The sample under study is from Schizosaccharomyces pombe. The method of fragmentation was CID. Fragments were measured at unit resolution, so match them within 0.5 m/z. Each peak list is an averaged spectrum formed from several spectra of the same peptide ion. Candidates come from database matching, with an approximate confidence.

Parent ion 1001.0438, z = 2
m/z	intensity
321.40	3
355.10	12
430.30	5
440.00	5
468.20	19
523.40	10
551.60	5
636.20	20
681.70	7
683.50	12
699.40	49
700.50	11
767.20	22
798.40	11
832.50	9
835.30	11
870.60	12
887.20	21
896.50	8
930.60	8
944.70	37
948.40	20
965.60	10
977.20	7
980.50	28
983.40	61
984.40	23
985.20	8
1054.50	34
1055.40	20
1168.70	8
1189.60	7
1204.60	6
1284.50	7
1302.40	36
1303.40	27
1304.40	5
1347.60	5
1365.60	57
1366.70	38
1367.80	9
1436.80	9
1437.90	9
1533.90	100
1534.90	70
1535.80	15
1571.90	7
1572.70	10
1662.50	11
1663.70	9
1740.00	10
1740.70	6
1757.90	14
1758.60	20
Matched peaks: 430.30 = y3, 440.00 = a4, 468.20 = b4, 636.20 = b6, 683.50 = y13^2+, 699.40 = y6, 700.50 = y6 isotope, 798.40 = y7, 887.20 = y17-H2O^2+, 930.60 = b9-NH3, 944.70 = y18^2+, 965.60 = y9-H2O, 983.40 = y9, 984.40 = y9 isotope, 1054.50 = y10, 1055.40 = y10 isotope, 1284.50 = b13-H2O, 1302.40 = b13, 1303.40 = b13 isotope, 1347.60 = y13-H2O, 1365.60 = y13, 1366.70 = y13 isotope, 1436.80 = y14, 1437.90 = y14 isotope, 1533.90 = y15, 1534.90 = y15 isotope, 1571.90 = b16, 1740.00 = b17-H2O, 1740.70 = b17-NH3, 1757.90 = b17
Sequences that fit:
1. LPQEPAPTIAGQVPATWPK, very high
PTMs: none | Backbone bonds with an ion: 10 of 18 | Species: Schizosaccharomyces pombe